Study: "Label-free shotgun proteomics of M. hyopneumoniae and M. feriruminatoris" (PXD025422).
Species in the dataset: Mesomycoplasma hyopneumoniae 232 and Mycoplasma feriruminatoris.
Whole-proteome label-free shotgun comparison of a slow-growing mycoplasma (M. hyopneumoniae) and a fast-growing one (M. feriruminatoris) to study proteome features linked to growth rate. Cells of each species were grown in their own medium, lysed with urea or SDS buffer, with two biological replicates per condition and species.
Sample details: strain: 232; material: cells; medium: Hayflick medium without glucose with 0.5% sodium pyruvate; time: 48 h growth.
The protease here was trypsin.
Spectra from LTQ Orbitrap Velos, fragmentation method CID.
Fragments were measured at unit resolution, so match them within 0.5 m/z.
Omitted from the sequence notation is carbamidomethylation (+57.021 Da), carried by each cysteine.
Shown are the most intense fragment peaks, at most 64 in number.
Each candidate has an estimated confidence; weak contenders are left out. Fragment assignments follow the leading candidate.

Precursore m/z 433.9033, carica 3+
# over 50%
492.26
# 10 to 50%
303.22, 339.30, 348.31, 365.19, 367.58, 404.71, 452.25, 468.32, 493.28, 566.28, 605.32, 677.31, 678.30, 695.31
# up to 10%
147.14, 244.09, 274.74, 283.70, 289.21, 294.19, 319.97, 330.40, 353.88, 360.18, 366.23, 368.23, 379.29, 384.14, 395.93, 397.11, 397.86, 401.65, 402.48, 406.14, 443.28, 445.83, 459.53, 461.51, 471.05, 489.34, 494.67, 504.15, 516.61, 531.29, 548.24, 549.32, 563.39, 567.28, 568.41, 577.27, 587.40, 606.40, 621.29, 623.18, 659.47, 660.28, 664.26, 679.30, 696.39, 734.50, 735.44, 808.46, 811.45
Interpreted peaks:
  294.19 y2 +FK
  365.19 y3 +A
  452.25 y4 +S
  566.28 y5 +N
  283.70 y5++
  695.31 y6 +E
  348.31 y6++
  404.71 y7++ +I
  492.26 b4
  605.32 b5 +I
  303.22 b5++
  734.50 b6 +E
  367.58 b6++
  468.32 b8++ +NS
  548.24 y5-H2O
  677.31 y6-H2O
  339.30 y6-H2O++
  366.23 y3 isotope
  493.28 b4 isotope
  567.28 y5 isotope
  606.40 b5 isotope
  696.39 y6 isotope
  735.44 b6 isotope
First choice: KYSLIENSAFK
Confidence in the match: secure
Elemental formula: C60H94N14O18 | Precursor mass error: +0.8 ppm | Explained intensity: 76% | Bonds covered: 6 of 10 | From protein: Protein p97 cilium adhesin (P97, Q601L9) | Protein positions: 719-729 | Neutral mass: 1298.688 Da | Order not fixed by the main ion series: K1-L4, F10-K11